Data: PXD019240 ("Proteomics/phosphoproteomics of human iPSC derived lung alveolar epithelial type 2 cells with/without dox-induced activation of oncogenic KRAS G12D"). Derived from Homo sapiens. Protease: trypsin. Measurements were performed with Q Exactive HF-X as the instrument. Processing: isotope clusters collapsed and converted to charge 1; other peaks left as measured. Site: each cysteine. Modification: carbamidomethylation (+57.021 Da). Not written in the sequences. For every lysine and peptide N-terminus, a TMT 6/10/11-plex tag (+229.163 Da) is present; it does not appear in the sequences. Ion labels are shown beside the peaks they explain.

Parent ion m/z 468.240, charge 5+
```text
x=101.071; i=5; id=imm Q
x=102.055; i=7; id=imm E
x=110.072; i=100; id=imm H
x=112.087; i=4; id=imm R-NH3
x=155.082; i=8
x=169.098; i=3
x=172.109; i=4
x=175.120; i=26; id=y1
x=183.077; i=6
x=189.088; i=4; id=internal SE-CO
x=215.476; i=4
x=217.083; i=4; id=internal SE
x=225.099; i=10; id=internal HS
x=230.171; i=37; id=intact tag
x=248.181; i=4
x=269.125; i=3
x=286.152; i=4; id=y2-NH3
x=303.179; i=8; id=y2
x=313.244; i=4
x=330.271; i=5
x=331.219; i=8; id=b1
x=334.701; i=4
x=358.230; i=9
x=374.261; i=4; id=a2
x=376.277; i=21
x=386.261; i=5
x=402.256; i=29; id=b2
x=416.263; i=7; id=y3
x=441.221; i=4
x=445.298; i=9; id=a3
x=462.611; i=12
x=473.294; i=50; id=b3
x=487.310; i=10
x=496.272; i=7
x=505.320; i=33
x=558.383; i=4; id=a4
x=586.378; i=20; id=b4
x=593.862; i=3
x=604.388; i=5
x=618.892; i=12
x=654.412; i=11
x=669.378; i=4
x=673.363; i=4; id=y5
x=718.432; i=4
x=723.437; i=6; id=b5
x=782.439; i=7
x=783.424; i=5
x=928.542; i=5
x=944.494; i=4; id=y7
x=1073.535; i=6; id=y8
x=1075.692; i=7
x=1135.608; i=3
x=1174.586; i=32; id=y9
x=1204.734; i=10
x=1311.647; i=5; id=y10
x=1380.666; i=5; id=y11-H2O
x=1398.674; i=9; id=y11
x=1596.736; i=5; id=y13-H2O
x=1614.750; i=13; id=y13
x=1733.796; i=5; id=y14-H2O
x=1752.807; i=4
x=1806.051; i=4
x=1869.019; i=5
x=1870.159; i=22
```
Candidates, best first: {"TAALHSESHTERDQEIQR": 0.99}
Explained intensity: 63%; Cleavages seen: 14 of 17; Source protein: Liprin-beta-2 (PPFIBP2, Q8ND30); Location: 264-281; Measured neutral mass: 2336.164 Da; Order taken from the database: S6-E7, R12-D13, Q14-E15